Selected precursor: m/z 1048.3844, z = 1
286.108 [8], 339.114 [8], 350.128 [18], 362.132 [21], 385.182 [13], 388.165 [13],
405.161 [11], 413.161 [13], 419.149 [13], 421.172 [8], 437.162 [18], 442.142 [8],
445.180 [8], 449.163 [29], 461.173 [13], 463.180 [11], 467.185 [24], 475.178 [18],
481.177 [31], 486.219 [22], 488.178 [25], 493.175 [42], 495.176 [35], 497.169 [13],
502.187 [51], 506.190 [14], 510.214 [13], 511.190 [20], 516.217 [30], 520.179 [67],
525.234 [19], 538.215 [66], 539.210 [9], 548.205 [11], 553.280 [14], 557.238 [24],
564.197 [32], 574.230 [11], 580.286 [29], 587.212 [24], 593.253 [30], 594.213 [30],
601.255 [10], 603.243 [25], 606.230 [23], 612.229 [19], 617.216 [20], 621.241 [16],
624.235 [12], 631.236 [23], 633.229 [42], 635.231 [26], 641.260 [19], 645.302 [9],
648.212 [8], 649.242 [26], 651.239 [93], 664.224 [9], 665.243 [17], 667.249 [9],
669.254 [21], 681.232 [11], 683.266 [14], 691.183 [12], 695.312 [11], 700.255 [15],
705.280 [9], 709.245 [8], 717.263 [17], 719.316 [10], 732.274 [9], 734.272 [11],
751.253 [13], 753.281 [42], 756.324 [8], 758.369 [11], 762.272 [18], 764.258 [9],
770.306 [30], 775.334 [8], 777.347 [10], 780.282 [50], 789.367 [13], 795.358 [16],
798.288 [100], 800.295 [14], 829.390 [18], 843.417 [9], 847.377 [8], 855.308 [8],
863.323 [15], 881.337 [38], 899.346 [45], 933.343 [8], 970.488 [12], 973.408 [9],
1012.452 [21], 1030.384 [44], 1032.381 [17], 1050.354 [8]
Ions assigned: 511.190 y4; 612.229 y5 +T; 350.128 b3 +AYD; 437.162 b4 +S; 538.215 b5 +T; 669.254 b6 +M; 798.288 b7 +E; 899.346 b8 +T; 362.132 y3-H2O; 493.175 y4-H2O; 594.213 y5-H2O; 681.232 y6-H2O; 419.149 b4-H2O; 651.239 b6-H2O; 780.282 b7-H2O; 881.337 b8-H2O; 510.214 a5; 641.260 a6; 770.306 a7; 1030.384 p-H2O; 449.163 int(STME); 463.180 int(TMET); 539.210 b5 M+1
Leading candidate: AYDSTMETM
Confidence: 99%
Mods: none
Chemical formula: C42H65N9O18S2
Calculated mass: 1047.3889 Da
Matched intensity: 37%
Cleavages seen: 6 of 8
Taxon: Homo sapiens
Order taken from the database: A1-D3

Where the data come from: The sample under study is from Homo sapiens. No protease was added before measurement. What were the spectra measured on? Bruker Daltonics timsTOF series.